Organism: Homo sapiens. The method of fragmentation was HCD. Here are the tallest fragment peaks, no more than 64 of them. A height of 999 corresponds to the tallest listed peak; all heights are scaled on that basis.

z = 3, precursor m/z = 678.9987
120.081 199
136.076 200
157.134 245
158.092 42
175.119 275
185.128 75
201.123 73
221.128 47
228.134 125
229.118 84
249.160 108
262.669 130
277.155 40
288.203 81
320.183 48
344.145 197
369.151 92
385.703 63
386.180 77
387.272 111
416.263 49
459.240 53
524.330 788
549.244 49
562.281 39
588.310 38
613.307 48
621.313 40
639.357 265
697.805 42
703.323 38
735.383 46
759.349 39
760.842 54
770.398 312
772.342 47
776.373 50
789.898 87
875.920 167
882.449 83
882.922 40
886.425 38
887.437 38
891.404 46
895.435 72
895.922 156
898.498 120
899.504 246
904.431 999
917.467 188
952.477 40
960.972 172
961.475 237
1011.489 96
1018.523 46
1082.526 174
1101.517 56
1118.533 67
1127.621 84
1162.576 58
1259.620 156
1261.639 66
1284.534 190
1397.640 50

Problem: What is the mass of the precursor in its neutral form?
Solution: Computed: 2033.974 Da. Method: (m/z − 1.00728) × 3.

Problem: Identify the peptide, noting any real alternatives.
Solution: [Carbamyl]-AIGGDRYPGSTFMDHVLR
Confidence: 0.99

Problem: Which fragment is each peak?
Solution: 120.081 (imm. F), 136.076 (imm. Y), 158.092 (y1-NH3), 175.119 (y1), 228.134 (b2), 262.669 (y4(2+)), 288.203 (y2), 320.183 (y5(2+)), 385.703 (y6(2+)), 386.180 (internal GGDR), 387.272 (y3), 459.240 (y7(2+)), 524.330 (y4), 613.307 (b6), 621.313 (y11-H2O(2+)), 639.357 (y5), 759.349 (b7-NH3), 770.398 (y6), 776.373 (b7), 789.898 (y13(2+)), 875.920 (y15(2+)), 895.435 (y16-H2O(2+)), 895.922 (y16-NH3(2+)), 904.431 (y16(2+)), 917.467 (y7), 960.972 (y17(2+)), 961.475 (y17(2+) 13C), 1018.523 (y8), 1118.533 (b11), 1162.576 (y10), 1259.620 (y11)

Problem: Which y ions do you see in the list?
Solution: y1, y2, y3, y4, y5, y6, y7, y8, y10, y11, y13, y15, y16 and y17.

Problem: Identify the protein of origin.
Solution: ATP-citrate synthase (ACLY, P53396), residues 686 to 703.